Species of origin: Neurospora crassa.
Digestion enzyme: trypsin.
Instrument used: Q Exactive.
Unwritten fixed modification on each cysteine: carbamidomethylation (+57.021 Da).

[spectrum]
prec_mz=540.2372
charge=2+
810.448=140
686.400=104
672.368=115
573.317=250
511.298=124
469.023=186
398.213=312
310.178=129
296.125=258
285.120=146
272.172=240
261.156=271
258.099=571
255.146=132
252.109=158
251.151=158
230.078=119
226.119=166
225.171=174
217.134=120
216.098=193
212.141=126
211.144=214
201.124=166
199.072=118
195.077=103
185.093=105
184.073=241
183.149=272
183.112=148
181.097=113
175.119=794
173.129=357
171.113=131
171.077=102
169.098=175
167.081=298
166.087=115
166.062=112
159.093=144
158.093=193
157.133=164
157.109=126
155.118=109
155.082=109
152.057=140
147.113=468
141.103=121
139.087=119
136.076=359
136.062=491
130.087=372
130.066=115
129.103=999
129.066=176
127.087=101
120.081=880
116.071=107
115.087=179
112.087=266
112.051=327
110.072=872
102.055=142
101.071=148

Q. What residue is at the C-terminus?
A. Lysine, K.

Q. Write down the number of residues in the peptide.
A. Peptide length = 8 residues.

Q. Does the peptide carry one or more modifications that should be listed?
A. Yes, phosphorylation on S3.

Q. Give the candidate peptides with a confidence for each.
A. TNS(ph)WLHNK
Assignment confidence: 98%
Other possibilities: -

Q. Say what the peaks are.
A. 110.072 (Imm-H), 129.103 (y1-H2O), 130.087 (y1-NH3), 147.113 (y1), 159.093 (Imm-W), 199.072 (b2-NH3), 216.098 (b2), 261.156 (y2), 285.120 (b3-H3PO4), 398.213 (y3), 511.298 (y4)

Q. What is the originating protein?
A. Peroxisomal half ABC transporter (NCU08382, Q7SD69), residues 77 to 84.

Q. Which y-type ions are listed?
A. y1, y2, y3 and y4.